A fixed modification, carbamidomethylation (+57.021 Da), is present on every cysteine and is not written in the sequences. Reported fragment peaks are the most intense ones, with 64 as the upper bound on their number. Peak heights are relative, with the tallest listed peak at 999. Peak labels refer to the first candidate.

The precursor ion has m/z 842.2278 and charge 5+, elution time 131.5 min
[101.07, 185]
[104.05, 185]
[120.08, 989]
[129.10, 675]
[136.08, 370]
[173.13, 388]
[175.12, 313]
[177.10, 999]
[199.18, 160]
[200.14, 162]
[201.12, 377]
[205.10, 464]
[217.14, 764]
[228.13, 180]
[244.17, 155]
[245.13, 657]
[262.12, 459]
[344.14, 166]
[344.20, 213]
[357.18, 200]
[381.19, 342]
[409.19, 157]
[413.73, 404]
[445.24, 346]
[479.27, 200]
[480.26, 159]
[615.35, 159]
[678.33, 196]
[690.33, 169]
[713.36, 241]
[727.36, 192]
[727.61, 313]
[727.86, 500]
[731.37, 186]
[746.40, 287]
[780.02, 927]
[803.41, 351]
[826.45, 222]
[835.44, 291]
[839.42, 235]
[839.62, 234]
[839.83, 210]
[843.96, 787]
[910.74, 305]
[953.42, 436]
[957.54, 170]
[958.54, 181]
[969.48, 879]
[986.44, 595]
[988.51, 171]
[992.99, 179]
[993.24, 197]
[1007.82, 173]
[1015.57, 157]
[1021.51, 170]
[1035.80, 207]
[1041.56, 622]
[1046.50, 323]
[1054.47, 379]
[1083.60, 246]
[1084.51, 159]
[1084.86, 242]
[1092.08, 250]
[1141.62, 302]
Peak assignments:
* 120.08 = immonium F
* 969.48 = y26+++
* 136.08 = immonium Y
* 803.41 = y6
* 175.12 = y1
* 835.44 = y14++
* 713.36 = b7-H2O
* 826.45 = b8-H2O
* 731.37 = b7
* 101.07 = a1
* 958.54 = b9 13C
* 228.13 = b2
* 1007.82 = y27+++
* 957.54 = b9
* 690.33 = y5
* 344.14 = internal IDD
* 200.14 = a2
* 1015.57 = y8
Candidate: QVASPFTLIIDDPSGNSFVENPHAPQKDDALVITHYNR picked at isotope +1, probable
Chemical formula: C187H285N51O60
Monoisotopic mass: 4205.0818 Da
Intensity explained: 25%
Source protein: Zinc finger protein ZPR1 (ZPR1, O75312)
Position in protein: 187-224
Order taken from the database: Q1-V2, A3-T7, I10-D11, P13-A24, P25-A30, L31-V32, T34-N37

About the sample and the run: The sample analysed here came from Homo sapiens. The digestion used trypsin. Ions fragmented via HCD.